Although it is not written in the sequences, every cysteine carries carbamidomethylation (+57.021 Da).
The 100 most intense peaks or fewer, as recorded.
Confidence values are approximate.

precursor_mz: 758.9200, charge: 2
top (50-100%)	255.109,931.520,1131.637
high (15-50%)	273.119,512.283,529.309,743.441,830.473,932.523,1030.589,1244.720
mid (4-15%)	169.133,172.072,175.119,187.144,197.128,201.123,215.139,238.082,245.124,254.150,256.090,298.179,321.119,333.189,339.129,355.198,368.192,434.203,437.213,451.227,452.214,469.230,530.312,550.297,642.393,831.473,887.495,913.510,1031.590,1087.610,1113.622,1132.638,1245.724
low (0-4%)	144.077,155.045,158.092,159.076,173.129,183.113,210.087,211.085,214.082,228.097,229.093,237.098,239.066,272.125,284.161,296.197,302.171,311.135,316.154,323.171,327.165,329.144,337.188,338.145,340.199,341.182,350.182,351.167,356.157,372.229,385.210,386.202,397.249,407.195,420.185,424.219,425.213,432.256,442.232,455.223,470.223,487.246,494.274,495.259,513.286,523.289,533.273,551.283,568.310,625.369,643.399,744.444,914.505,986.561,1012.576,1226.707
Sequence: NGTLTVTSTLPVGTR
Match probability: 0.99
Theoretical neutral mass: 1515.8257 Da | Error: -0.1 ppm | Cleavages seen: 12 of 14 | Observed mass: 1515.825 Da
Explained peaks: 144.077 -> a2; 155.045 -> b2-NH3; 158.092 -> y1-NH3; 159.076 -> int GT; 169.133 -> int PV-CO; 172.072 -> b2; 173.129 -> int TV-CO; 175.119 -> y1; 183.113 -> int TV-H2O; 187.144 -> int TL-CO; 197.128 -> int PV; 201.123 -> int TV; 215.139 -> int TL; 245.124 -> a3; 254.150 -> int PVG; 255.109 -> b3-H2O; 256.090 -> b3-NH3; 273.119 -> b3; 284.161 -> int TVT-H2O; 302.171 -> int TVT; 333.189 -> y3; 355.198 -> int PVGT; 368.192 -> b4-H2O; 386.202 -> b4; 432.256 -> y4; 470.223 -> b5-NH3; 487.246 -> b5; 512.283 -> y5-NH3; 513.286 -> y5-NH3 isotope; 529.309 -> y5; 530.312 -> y5 isotope; 568.310 -> b6-H2O; 625.369 -> y6-NH3; 642.393 -> y6; 643.399 -> y6 isotope; 743.441 -> y7; 744.444 -> y7 isotope; 830.473 -> y8; 831.473 -> y8 isotope; 913.510 -> y9-H2O; 914.505 -> y9-H2O isotope; 931.520 -> y9; 932.523 -> y9 isotope; 1012.576 -> y10-H2O; 1030.589 -> y10; 1031.590 -> y10 isotope; 1113.622 -> y11-H2O; 1131.637 -> y11; 1132.638 -> y11 isotope; 1226.707 -> y12-H2O; 1244.720 -> y12; 1245.724 -> y12 isotope

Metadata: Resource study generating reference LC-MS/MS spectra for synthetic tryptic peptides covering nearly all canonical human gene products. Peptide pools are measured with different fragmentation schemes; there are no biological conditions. Conditions of this sample: run type: standard. The fragmentation method was HCD. The sample consists of synthetic peptides.